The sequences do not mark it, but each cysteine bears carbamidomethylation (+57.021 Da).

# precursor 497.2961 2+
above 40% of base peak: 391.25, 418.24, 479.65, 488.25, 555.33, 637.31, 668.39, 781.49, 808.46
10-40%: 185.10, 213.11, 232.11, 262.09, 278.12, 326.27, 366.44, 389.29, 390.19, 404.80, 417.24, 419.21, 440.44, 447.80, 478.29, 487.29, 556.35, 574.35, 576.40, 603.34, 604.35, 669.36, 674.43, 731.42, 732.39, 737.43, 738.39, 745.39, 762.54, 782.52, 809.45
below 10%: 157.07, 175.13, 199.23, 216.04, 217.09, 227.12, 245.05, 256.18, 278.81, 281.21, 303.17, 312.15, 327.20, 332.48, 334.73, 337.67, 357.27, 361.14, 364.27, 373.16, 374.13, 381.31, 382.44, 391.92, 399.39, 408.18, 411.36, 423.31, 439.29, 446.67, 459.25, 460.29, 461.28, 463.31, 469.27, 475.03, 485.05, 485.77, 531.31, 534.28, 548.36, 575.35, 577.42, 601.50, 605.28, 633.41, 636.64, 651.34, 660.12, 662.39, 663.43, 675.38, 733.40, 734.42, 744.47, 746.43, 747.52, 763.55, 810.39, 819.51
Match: VILLHGEGR
Confidence: 0.99
PTMs: none
Elemental formula: C44H76N14O12
Explained intensity: 53%
Protein match: Enoyl-CoA hydratase (HNR31_000487, A0A7V9Z4D7)
Residues: 48-56
Protein's organism: Thermaerobacillus caldiproteolyticus
Precursor neutral mass: 992.578 Da
Annotation:
488.25: p-H2O²⁺
555.33: y5
391.25: y7²⁺
781.49: y7
668.39: y6
418.24: y4
326.27: b3
576.40: b5
185.10: a2
213.11: b2
782.52: y7 M+1
232.11: y2
556.35: y5 M+1
762.54: b7
278.12: y5²⁺
447.80: y8²⁺
669.36: y6 M+1
419.21: y4 M+1
334.73: y6²⁺
411.36: a4
439.29: b4
744.47: b7-H2O
577.42: b5 M+1
175.13: y1
361.14: y3
819.51: b8
633.41: b6
651.34: y6-NH3

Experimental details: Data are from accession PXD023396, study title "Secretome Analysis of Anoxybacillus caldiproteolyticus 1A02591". Taxon: Thermaerobacillus caldiproteolyticus. Sample conditions: strain: 1A02591; material: culture supernatant (secretome); medium: casein medium (0.3% casein, 0.2% yeast extract, artificial seawater, pH 7.5); time: 12 h growth at 55°C; extract: TCA/acetone precipitated proteins, trypsin digest; genome: JAEILW000000000. The protease used was trypsin. Precursors were fragmented using CID; instrument: LTQ Orbitrap Elite. Fragment tolerance: 0.5 m/z.